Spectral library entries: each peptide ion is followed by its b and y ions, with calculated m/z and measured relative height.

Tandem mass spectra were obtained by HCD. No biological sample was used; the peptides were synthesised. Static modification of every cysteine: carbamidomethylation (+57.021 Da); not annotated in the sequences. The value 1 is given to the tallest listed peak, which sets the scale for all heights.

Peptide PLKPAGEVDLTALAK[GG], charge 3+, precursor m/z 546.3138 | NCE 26
211.144 | 0.100 = b2
261.156 | 1.000 = y1
309.184 | 0.040 = y5²⁺
332.193 | 0.870 = y2
339.239 | 0.170 = b3
347.200 | 0.120 = b7²⁺
365.727 | 0.030 = y6²⁺
396.734 | 0.330 = b8²⁺
445.277 | 0.350 = y3
454.248 | 0.610 = b9²⁺
472.774 | 0.030 = y8²⁺
507.329 | 0.030 = b5
510.790 | 0.260 = b10²⁺
516.314 | 0.260 = y4
537.295 | 0.050 = y9²⁺
561.314 | 0.200 = b11²⁺
564.350 | 0.030 = b6
596.832 | 0.320 = b12²⁺
617.362 | 0.440 = y5
649.851 | 0.050 = y12²⁺
653.374 | 0.150 = b13²⁺
688.893 | 0.090 = b14²⁺
693.393 | 0.330 = b7
713.899 | 0.080 = y13²⁺
730.446 | 0.140 = y6
770.441 | 0.080 = y14²⁺
792.461 | 0.100 = b8
845.473 | 0.250 = y7
907.488 | 0.290 = b9
944.541 | 0.030 = y8
1020.572 | 0.130 = b10
1192.657 | 0.160 = b12

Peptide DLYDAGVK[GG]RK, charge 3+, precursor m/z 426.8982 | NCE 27
147.113 | 0.010 = y1
229.118 | 0.070 = b2
303.214 | 0.010 = y2
322.714 | 0.010 = y4²⁺
351.224 | 0.060 = y5²⁺
386.743 | 0.330 = y6²⁺
444.257 | 0.340 = y7²⁺
525.788 | 1.000 = y8²⁺
545.352 | 0.040 = y3
582.330 | 0.020 = y9²⁺
644.420 | 0.020 = y4
701.442 | 0.050 = y5
772.479 | 0.050 = y6
887.506 | 0.020 = y7

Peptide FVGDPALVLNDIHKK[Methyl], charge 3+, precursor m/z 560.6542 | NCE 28
161.128 | 0.040 = y1
247.144 | 0.180 = b2
289.223 | 0.030 = y2
304.166 | 0.010 = b3
419.193 | 0.030 = b4
426.282 | 0.030 = y3
441.264 | 0.030 = y7²⁺
490.798 | 0.020 = y8²⁺
539.366 | 0.040 = y4
547.340 | 0.060 = y9²⁺
582.859 | 0.010 = y10²⁺
631.385 | 0.740 = y11²⁺
654.393 | 0.040 = y5
688.898 | 0.040 = y12²⁺
700.366 | 0.020 = b7
717.409 | 1.000 = y13²⁺
766.943 | 0.180 = y14²⁺
768.436 | 0.160 = y6
881.520 | 0.310 = y7
980.589 | 0.250 = y8
1093.673 | 0.100 = y9
1164.710 | 0.030 = y10

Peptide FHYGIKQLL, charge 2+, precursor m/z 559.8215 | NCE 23
132.102 | 0.050 = y1
245.186 | 0.150 = y2
285.135 | 1.000 = b2
373.245 | 0.050 = y3
437.732 | 0.110 = b7²⁺
448.198 | 0.290 = b3
486.287 | 0.330 = y8²⁺
494.274 | 0.820 = b8²⁺
501.340 | 0.120 = y4
505.219 | 0.050 = b4
614.424 | 0.040 = y5
618.303 | 0.190 = b5
671.445 | 0.300 = y6
746.398 | 0.110 = b6
834.508 | 0.990 = y7
874.457 | 0.150 = b7
987.541 | 0.060 = b8

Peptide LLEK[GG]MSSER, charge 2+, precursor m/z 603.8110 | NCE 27
175.119 | 0.120 = y1
227.175 | 0.400 = b2
356.218 | 0.120 = b3
391.194 | 0.160 = y3
426.206 | 0.080 = y6²⁺
478.226 | 0.400 = y4
490.727 | 0.460 = y7²⁺
547.269 | 0.590 = y8²⁺
598.356 | 0.090 = b4
609.266 | 0.620 = y5
729.396 | 0.220 = b5
816.428 | 0.340 = b6
851.404 | 0.540 = y6
980.447 | 1.000 = y7
1093.531 | 0.180 = y8

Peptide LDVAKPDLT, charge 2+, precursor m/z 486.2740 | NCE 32
120.066 | 0.470 = y1
229.118 | 0.990 = b2
233.150 | 0.100 = y2
328.187 | 0.200 = b3
370.203 | 0.040 = b7²⁺
372.219 | 0.040 = y7²⁺
399.224 | 0.090 = b4
445.229 | 1.000 = y4
527.319 | 0.030 = b5
573.324 | 0.410 = y5
624.372 | 0.220 = b6
644.361 | 0.600 = y6
739.398 | 0.220 = b7
743.430 | 0.670 = y7
852.483 | 0.110 = b8
858.457 | 0.420 = y8

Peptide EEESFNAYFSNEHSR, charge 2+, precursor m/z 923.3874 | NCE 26
175.119 | 0.080 = y1
259.092 | 0.160 = b2
262.151 | 0.210 = y2
388.135 | 0.100 = b3
399.210 | 0.190 = y3
475.167 | 0.110 = b4
528.253 | 0.110 = y4
555.752 | 0.010 = y9²⁺
612.773 | 0.060 = y10²⁺
622.235 | 0.070 = b5
642.295 | 0.180 = y5
686.307 | 0.120 = y11²⁺
729.327 | 0.610 = y6
729.823 | 0.300 = y12²⁺
736.278 | 0.070 = b6
794.345 | 0.250 = y13²⁺
807.316 | 0.210 = b7
858.866 | 0.090 = y14²⁺
876.396 | 1.000 = y7
970.379 | 0.110 = b8
1039.459 | 0.960 = y8
1110.496 | 0.450 = y9
1117.447 | 0.030 = b9
1224.539 | 0.550 = y10
1371.608 | 0.150 = y11
1458.640 | 0.100 = y12
1584.624 | 0.050 = b13
1587.682 | 0.020 = y13

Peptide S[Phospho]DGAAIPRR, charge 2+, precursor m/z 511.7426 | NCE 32
175.119 | 0.110 = y1
271.182 | 0.030 = y4²⁺
306.701 | 0.040 = y5²⁺
340.054 | 0.020 = b3
342.219 | 0.030 = y6²⁺
370.730 | 1.000 = y7²⁺
411.091 | 0.020 = b4
428.243 | 0.210 = y8²⁺
482.128 | 0.020 = b5
541.357 | 0.030 = y4
612.394 | 0.040 = y5
683.431 | 0.010 = y6

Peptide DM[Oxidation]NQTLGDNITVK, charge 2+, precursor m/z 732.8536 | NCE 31
147.113 | 0.250 = y1
246.181 | 0.160 = y2
263.070 | 0.600 = b2
347.229 | 0.420 = y3
377.113 | 0.180 = b3
460.313 | 0.060 = y4
505.171 | 0.140 = b4
574.356 | 0.230 = y5
606.219 | 0.110 = b5
689.383 | 0.110 = y6
719.303 | 0.040 = b6
746.404 | 1.000 = y7
859.488 | 0.650 = y8
960.536 | 0.760 = y9
1088.595 | 0.120 = y10
1202.638 | 0.260 = y11

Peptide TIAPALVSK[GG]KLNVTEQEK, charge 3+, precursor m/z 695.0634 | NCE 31
147.113 | 0.100 = y1
215.139 | 0.440 = b2
276.155 | 0.030 = y2
286.176 | 0.140 = b3
404.214 | 0.030 = y3
533.257 | 0.040 = y4
634.304 | 0.080 = y5
665.870 | 0.040 = y10²⁺
709.386 | 0.240 = y11²⁺
733.373 | 0.050 = y6
758.920 | 0.260 = y12²⁺
815.462 | 0.290 = y13²⁺
847.416 | 0.080 = y7
850.981 | 0.290 = y14²⁺
899.507 | 1.000 = y15²⁺
935.026 | 0.780 = y16²⁺
960.500 | 0.120 = y8
1088.595 | 0.070 = y9
1417.765 | 0.060 = y11

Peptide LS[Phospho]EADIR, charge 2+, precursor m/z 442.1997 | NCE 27
281.090 | 0.060 = b2
288.203 | 1.000 = y2
403.230 | 0.110 = y3
474.267 | 0.260 = y4
596.196 | 0.010 = b5
603.310 | 0.180 = y5
770.308 | 0.130 = y6